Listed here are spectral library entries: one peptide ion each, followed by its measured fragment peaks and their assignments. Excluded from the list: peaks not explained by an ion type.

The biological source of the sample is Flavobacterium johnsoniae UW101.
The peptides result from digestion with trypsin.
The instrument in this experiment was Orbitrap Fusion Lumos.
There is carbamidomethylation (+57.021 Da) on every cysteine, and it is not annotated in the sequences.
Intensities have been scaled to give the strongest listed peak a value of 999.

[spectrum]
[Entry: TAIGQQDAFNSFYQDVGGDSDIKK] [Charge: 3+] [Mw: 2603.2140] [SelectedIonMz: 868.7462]
#m/z	Abundance	Ion
173.092	578	b2
186.087	108	int(GQ)
242.186	72	int(IK)
244.093	155	int(QD)
262.119	80	int(FN)
275.208	250	y2
286.177	116	b3
292.130	130	int(YQ)
299.172	93	int(IGQ)
315.130	84	int(QDA)
331.140	83	int(FNS-H2O)
349.151	94	int(FNS)
388.292	228	y3
407.157	164	int(YQD)
590.351	318	y5
762.400	167	y7
785.380	73	b8
819.421	999	y8
918.490	540	y9
1015.502	73	y10-H2O
1033.516	652	y10
1058.980	82	y19-NH3++
1115.510	108	b11-H2O
1143.561	82	y11-H2O
1144.549	378	y11-NH3
1161.571	281	y11
1324.636	487	y12
1471.703	159	y13
1558.737	155	y14
1672.782	139	y15
Certainty: 0.99